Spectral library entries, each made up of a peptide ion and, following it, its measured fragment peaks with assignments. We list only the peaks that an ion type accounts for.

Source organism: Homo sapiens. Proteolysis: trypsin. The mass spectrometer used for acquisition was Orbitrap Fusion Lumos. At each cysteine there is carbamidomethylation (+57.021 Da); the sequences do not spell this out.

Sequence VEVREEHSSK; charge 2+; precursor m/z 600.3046
110.072 (100) = Imm-H
129.102 (39) = y1-H2O
130.087 (13) = y1-NH3
147.113 (26) = y1
201.124 (17) = a2
216.135 (14) = y2-H2O
229.119 (18) = b2
234.145 (42) = y2
321.177 (47) = y3
440.221 (44) = b7^2
474.732 (24) = b8-H2O^2
477.244 (15) = y8-H2O^2
483.736 (34) = b8^2
486.252 (37) = y8^2
518.248 (29) = b9-H2O^2
527.250 (21) = b9^2
591.300 (72) = p-H2O^2
742.374 (48) = b6
851.436 (16) = a7
879.433 (50) = b7
966.465 (25) = b8
Posterior probability: 0.98

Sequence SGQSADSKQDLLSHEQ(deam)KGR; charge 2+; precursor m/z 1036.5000
101.070 (22) = Imm-Q
110.071 (38) = Imm-H
145.061 (11) = b2
175.118 (19) = y1
216.098 (11) = int QS
232.141 (34) = y2
273.119 (25) = b3
342.142 (10) = b4-H2O
360.151 (10) = b4
360.234 (32) = y3
396.150 (9) = int HEQ(deam)
413.174 (13) = b5-H2O
489.277 (26) = y4
546.214 (15) = b6
618.319 (30) = y5
720.383 (14) = y12^2
754.892 (10) = y13-H2O^2
755.382 (44) = y6
761.341 (9) = b8
763.899 (58) = y13^2
821.410 (16) = y14^2
842.411 (100) = y7
856.932 (13) = y15^2
871.397 (16) = b9-H2O
889.407 (23) = b9
900.443 (21) = y16^2
938.474 (9) = y8-NH3
955.496 (60) = y8
955.957 (14) = y17-NH3^2
1004.426 (25) = b10
1027.490 (60) = p-H2O^2
1068.578 (70) = y9
1183.606 (61) = y10
1311.665 (59) = y11
1439.768 (21) = y12
1526.799 (28) = y13
1641.805 (19) = y14
Posterior probability: 0.98

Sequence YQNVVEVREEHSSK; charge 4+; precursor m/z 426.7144
101.071 (11) = Imm-Q
110.072 (59) = Imm-H
129.103 (26) = y1-H2O
130.087 (9) = y1-NH3
136.076 (100) = Imm-Y
147.113 (14) = y1
234.146 (8) = y2
292.129 (8) = b2
321.178 (9) = y3
477.243 (5) = y8-H2O^2
486.249 (18) = y8^2
541.763 (13) = y9-H2O^2
550.771 (35) = y9^2
591.298 (7) = y10-H2O^2
600.306 (36) = y10^2
649.838 (8) = y11^2
Posterior probability: 0.99

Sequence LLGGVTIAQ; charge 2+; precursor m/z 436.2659
101.072 (5) = Imm-Q
130.051 (50) = y1-NH3
147.077 (100) = y1
185.129 (3) = int IA
187.145 (4) = int TI-CO
197.130 (4) = int TI-H2O
199.181 (43) = a2
200.104 (4) = y2-H2O
201.088 (19) = y2-NH3
214.120 (6) = int GGV
215.140 (6) = int TI
218.115 (54) = y2
227.177 (15) = b2
228.136 (4) = int LGG
240.136 (3) = int GVT-H2O
258.146 (2) = int GVT
284.199 (2) = b3
286.178 (5) = int TIA
315.168 (10) = int GGVT
327.204 (10) = int LGGV
331.200 (2) = y3
341.221 (4) = b4
412.297 (6) = a5
440.289 (4) = b5
513.346 (5) = a6
523.327 (19) = b6-H2O
541.338 (10) = b6
636.412 (5) = b7-H2O
654.424 (2) = b7
Posterior probability: 0.99

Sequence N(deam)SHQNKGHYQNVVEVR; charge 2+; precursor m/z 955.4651
110.072 (31) = Imm-H
175.119 (36) = y1
225.099 (17) = int SH
243.109 (6) = int QN
257.162 (5) = y2-NH3
266.125 (12) = int HQ
274.188 (61) = y2
312.131 (12) = a3
322.115 (16) = b3-H2O
340.126 (27) = b3
403.231 (20) = y3
440.189 (6) = a4
450.174 (7) = b4-H2O
451.160 (7) = b4-NH3
467.199 (6) = int SHQN
468.184 (36) = b4
502.300 (17) = y4
565.200 (8) = b5-NH3
582.227 (14) = b5
601.372 (10) = y5
664.859 (7) = y11^2
693.297 (7) = b6-NH3
710.323 (12) = b6
715.410 (17) = y6
721.881 (5) = y12^2
749.335 (6) = b7-H2O
750.320 (7) = b7-NH3
767.346 (8) = b7
776.899 (6) = y13-H2O^2
777.400 (19) = y13-NH3^2
785.912 (6) = y13^2
786.411 (8) = y13^2 M+1
843.472 (22) = y7
845.926 (5) = y14-NH3^2
854.439 (16) = y14^2
889.443 (10) = y15-NH3^2
897.955 (35) = y15^2
904.406 (9) = b8
946.959 (50) = p-NH3^2
1006.533 (44) = y8
1067.471 (6) = b9
1143.594 (40) = y9
1183.586 (5) = y10-NH3
1200.614 (100) = y10
1328.711 (36) = y11
1425.724 (7) = y12-NH3
1442.753 (34) = y12
1553.791 (5) = y13-NH3
1570.815 (9) = y13
Posterior probability: 0.99